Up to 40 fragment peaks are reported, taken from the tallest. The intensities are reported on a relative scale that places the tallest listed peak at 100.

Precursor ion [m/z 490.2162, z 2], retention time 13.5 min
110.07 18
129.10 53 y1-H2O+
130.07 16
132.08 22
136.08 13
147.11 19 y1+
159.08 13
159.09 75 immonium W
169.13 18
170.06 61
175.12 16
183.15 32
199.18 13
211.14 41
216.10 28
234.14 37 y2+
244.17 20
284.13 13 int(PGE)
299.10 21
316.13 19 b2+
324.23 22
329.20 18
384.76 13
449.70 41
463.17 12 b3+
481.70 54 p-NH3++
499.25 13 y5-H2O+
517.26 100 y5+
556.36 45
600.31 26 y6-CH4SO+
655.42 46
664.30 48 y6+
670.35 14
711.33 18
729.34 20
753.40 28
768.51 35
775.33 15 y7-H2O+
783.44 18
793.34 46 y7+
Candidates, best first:
- WEM[Oxidation]PGESK, probability 99%
Theoretical neutral mass: 978.4117 Da | Mass error: +6.3 ppm | Bonds covered: 5 of 7 | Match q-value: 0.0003 | Precursor neutral mass: 978.418 Da | Residues whose order the peaks leave open: P4-E6

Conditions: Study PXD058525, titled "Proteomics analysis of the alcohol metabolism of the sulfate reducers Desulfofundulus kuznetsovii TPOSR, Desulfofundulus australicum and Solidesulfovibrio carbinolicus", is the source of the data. Recorded for this sample: material: cells; genotype: wild type; treatment: electron donor: methanol; dose: 20 mM; medium: sulfate basal medium with cobalt and vitamin B12; time: mid-exponential phase. Cleavage enzyme: trypsin. Peptides were fragmented with HCD and the spectra were recorded on Orbitrap Exploris 480.